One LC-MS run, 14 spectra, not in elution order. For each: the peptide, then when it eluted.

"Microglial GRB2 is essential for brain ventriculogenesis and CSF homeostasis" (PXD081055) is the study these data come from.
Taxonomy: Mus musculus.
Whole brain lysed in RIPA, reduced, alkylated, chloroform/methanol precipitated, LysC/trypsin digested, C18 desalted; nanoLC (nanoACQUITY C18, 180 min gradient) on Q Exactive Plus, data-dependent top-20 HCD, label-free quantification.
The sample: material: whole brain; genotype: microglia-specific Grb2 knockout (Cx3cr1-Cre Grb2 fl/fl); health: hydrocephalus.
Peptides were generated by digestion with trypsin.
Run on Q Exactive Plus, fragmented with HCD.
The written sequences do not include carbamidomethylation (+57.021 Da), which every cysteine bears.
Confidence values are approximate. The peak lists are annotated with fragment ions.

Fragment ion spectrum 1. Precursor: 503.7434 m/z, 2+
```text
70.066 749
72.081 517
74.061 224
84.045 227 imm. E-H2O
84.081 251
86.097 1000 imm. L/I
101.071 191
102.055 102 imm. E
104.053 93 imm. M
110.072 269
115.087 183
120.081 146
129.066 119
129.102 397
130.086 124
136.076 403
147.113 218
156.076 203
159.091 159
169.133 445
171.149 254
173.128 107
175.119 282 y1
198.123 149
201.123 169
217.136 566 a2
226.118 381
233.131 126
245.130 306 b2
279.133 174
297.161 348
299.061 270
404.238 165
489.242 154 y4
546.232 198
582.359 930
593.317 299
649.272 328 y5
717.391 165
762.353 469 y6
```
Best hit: LMLCAENR
Conf.: 99%
RT (min): 43.7

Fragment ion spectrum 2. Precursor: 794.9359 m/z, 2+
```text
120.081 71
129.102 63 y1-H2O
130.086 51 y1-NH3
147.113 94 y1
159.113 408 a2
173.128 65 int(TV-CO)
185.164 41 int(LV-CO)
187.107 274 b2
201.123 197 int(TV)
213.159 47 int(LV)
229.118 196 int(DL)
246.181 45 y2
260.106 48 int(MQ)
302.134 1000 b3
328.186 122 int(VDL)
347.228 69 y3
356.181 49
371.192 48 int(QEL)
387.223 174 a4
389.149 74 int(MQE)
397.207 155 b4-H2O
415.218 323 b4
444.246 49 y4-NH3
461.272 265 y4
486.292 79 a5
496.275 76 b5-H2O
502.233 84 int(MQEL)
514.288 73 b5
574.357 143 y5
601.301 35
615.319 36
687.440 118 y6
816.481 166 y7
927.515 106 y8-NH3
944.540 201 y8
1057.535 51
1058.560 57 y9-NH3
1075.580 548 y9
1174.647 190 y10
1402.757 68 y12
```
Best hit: SVDLVMQELINTVK
Conf.: 99%
RT (min): 155.9

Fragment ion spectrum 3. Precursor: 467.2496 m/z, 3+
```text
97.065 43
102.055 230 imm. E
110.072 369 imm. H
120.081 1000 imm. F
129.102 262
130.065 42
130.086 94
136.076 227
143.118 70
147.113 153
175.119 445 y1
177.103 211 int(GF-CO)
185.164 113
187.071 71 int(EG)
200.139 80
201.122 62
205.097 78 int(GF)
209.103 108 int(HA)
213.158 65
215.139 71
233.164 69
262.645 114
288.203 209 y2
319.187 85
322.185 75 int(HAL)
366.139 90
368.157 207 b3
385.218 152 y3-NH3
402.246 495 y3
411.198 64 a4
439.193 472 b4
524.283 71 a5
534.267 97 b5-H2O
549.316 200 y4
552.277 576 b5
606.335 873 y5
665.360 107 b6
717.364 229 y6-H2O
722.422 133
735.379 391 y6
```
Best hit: TEHALLEGFNIR
Conf.: 99%
RT (min): 96.1

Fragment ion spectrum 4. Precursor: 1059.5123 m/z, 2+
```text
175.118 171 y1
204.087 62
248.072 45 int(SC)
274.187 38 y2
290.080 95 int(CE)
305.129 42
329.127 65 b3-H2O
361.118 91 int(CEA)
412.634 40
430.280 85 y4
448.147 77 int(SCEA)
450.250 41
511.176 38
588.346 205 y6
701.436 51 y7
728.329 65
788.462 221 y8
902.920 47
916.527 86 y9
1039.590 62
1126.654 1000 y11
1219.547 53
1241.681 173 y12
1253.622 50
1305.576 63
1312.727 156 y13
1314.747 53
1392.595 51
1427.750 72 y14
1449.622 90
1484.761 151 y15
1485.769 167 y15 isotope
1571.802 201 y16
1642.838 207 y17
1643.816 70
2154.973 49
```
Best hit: VSCEASGDADPLQSLSAGVVR
Conf.: 99%
RT (min): 108.1

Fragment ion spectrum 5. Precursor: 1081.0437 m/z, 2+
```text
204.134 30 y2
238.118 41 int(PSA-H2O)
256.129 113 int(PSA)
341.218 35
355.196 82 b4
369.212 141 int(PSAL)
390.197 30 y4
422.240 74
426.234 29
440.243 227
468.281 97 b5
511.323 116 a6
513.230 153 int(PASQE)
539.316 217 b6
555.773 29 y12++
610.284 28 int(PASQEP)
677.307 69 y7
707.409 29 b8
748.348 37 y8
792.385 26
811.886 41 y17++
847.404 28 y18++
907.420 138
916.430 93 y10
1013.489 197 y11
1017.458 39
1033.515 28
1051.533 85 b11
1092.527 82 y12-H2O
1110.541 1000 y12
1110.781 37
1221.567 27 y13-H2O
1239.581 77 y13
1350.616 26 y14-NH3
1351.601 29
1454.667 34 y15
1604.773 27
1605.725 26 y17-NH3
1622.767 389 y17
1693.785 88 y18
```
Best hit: VPSALAPASQEPPPAASAEADGK
Conf.: 99%
RT (min): 65.4

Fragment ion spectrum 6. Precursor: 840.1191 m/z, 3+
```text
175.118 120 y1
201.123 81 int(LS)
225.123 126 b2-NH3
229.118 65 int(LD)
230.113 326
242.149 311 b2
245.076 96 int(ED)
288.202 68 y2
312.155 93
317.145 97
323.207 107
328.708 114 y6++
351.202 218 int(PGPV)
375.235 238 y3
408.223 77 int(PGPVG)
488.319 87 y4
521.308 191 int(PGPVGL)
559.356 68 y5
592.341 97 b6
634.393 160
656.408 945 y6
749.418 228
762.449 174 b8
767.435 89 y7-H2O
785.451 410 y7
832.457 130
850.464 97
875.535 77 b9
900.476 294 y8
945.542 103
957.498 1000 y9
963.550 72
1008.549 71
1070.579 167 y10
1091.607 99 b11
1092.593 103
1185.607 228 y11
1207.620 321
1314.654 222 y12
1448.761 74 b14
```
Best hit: LQPGPVGLLDTIEDLGDEPALSLR
Conf.: 99%
RT (min): 165.2

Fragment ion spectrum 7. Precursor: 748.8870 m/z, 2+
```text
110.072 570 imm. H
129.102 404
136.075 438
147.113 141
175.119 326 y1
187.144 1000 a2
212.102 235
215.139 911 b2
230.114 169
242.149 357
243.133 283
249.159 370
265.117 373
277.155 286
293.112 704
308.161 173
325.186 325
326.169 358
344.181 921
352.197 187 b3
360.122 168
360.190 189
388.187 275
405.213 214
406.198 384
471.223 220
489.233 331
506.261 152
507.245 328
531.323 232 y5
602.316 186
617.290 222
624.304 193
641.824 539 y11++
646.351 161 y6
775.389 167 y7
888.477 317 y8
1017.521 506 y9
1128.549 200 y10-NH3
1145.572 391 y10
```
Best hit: ITHQELEDLGVSR
Conf.: 99%
RT (min): 66.0

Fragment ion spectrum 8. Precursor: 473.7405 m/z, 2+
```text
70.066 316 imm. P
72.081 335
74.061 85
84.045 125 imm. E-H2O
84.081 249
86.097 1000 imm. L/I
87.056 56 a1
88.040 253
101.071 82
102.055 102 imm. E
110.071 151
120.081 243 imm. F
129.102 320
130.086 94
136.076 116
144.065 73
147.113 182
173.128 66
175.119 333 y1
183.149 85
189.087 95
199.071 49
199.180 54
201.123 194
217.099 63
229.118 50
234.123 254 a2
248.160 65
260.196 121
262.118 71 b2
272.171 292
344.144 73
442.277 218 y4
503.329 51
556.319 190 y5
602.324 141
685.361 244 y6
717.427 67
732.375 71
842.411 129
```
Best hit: NFENPGLR
Conf.: 99%
RT (min): 42.7

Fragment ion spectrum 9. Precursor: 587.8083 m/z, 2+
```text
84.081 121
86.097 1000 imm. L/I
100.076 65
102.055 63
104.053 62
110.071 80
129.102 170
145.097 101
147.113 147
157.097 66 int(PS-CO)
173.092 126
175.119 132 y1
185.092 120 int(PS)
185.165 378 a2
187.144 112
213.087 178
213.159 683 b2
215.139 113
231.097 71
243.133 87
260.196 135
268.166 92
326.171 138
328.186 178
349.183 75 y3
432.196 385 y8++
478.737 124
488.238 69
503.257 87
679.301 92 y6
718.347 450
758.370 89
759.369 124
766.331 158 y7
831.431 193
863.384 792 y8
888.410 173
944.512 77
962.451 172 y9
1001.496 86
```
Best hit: IVVPSSQDSSR
Conf.: 99%
RT (min): 31.4

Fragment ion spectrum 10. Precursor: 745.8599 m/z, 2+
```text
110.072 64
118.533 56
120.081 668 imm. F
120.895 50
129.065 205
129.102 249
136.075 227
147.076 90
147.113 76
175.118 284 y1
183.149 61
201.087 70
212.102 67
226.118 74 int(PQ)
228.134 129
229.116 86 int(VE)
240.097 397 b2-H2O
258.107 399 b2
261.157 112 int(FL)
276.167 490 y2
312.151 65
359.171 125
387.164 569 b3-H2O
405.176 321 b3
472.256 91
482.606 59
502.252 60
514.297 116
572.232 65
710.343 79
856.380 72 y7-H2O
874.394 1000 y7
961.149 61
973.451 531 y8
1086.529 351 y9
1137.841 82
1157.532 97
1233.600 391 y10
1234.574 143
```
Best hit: EQFLVEPQEDTR
Conf.: 99%
RT (min): 73.2

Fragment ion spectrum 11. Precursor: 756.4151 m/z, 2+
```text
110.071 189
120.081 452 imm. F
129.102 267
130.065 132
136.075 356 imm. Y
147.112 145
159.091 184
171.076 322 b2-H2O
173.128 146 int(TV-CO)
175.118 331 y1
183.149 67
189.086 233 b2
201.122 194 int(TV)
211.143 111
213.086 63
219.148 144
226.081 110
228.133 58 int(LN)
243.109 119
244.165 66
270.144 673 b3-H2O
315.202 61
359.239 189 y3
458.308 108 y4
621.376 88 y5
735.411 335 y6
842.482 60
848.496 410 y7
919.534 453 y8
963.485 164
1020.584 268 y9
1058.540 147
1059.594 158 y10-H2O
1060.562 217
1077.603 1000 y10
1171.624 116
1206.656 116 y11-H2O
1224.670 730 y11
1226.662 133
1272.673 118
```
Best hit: STVFGTALNYVALR
Conf.: 99%
RT (min): 136.7

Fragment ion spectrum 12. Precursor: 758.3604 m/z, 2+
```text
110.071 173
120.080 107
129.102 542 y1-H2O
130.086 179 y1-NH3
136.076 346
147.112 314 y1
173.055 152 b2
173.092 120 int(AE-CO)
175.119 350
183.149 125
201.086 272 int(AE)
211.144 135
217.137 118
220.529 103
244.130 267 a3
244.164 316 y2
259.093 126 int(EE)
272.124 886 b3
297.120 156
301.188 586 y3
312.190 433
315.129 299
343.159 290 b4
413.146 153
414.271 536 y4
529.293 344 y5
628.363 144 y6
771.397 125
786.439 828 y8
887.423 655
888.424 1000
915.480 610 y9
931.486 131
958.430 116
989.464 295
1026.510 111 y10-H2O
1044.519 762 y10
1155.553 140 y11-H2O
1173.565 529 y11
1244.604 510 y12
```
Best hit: DGVAEEEGTVDLGPK
Conf.: 99%
RT (min): 65.8

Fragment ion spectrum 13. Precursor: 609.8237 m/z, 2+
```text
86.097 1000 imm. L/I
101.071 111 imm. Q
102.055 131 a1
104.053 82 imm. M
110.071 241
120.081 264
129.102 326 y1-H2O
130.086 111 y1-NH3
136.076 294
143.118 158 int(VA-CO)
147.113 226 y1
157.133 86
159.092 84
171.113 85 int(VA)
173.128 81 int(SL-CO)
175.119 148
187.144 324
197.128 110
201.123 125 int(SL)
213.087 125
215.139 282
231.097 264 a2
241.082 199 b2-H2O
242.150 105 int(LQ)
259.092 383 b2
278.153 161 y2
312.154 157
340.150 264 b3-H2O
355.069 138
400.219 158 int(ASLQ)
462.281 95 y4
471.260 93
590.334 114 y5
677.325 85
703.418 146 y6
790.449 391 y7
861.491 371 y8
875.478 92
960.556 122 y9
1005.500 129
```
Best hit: EEVASLQAIMK
Conf.: 99%
RT (min): 93.0

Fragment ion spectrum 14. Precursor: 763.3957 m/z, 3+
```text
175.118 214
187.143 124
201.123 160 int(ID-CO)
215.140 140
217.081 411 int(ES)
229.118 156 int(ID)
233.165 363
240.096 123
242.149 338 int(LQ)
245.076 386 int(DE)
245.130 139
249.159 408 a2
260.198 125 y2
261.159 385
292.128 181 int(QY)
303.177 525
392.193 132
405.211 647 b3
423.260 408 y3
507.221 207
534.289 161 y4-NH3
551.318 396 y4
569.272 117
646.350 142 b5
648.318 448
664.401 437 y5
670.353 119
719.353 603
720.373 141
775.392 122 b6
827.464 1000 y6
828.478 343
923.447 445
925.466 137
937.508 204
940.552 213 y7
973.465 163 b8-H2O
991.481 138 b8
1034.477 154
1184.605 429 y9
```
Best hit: YLQQLESEIDELYIQYIK
Conf.: 99%
RT (min): 164.5